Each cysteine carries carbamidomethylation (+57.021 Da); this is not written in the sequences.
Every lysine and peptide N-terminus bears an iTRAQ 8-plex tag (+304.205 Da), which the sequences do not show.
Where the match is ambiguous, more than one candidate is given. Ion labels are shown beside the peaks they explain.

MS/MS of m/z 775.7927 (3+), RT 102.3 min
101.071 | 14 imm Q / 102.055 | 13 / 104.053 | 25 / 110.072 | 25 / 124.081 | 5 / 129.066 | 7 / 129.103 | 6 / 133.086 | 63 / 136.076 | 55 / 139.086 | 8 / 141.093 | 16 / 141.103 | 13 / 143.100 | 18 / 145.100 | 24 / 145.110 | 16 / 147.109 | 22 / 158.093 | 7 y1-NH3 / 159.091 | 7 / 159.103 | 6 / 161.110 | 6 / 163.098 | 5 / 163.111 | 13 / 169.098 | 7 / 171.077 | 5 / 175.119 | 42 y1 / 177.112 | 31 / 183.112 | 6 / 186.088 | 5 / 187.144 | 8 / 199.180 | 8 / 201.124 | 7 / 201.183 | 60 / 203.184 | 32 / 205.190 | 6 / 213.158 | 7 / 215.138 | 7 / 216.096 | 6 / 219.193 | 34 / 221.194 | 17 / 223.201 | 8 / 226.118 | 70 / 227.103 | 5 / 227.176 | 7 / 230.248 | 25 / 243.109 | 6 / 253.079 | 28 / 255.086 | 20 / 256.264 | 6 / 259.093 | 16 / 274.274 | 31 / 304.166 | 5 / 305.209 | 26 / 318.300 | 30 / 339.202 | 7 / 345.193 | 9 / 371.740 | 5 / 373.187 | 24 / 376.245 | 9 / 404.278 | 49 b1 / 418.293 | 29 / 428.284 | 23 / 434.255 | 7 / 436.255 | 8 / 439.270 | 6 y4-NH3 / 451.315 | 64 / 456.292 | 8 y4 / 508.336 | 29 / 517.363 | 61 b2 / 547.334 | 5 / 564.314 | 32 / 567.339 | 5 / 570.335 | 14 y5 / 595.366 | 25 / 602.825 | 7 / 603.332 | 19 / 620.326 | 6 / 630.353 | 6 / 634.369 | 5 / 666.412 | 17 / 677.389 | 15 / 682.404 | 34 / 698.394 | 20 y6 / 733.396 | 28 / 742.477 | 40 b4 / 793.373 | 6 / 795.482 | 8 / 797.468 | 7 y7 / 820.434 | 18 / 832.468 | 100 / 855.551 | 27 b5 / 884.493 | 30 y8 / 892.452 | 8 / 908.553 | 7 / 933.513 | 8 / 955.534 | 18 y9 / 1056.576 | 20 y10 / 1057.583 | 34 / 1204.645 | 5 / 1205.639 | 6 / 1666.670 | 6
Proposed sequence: VLPQLISTITASVQNPALR
Confidence: 99%
Modified residues: only the fixed ones
Formula: C97[13C]7H181N28[15N]O30
Precursor mass error: -7.4 ppm
Intensity explained: 19%
Bond coverage: 12 of 18
Order not fixed by the main ion series: P3-Q4, I6-I9, P16-L18

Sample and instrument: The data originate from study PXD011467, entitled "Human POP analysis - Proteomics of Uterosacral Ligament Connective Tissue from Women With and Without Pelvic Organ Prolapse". The sample material stems from Homo sapiens. Conditions of this sample: material: uterosacral ligament connective tissue. Proteins were digested with trypsin. MS/MS acquired on Q Exactive.